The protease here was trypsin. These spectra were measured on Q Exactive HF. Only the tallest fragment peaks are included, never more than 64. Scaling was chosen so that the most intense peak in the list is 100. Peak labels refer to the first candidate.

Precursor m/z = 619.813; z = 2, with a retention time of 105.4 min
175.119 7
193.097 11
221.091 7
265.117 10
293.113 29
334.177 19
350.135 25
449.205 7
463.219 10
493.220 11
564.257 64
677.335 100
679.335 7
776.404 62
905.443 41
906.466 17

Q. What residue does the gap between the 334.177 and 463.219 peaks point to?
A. The gap amounts to 129.042; the matching residue is glutamate (E) at residue mass 129.043.

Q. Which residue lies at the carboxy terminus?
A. Arginine, written R.

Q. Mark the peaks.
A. y1 +R (175.119); y4 +C[+57.0215]SA (493.220); y5 +A (564.257); y6 +I (677.335); y7 +V (776.404); y8 +E (905.443); b3 +LGY (334.177); b4 +E (463.219); internal-GY-CO (193.097); internal-GY (221.091); internal-YE-CO (265.117); internal-YE (293.113); internal-GYE (350.135); internal-GYEV (449.205)

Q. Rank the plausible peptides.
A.
#1 LGYEVIAC[+57.0215]SAR | 0.99

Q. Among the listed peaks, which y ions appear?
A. y1, y4, y5, y6, y7 and y8.

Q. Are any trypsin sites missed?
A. Zero missed sites.

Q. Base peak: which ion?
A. The peak at m/z 677.335 comes from y6, that is, the last 6 residues (IACSAR), charge 1+.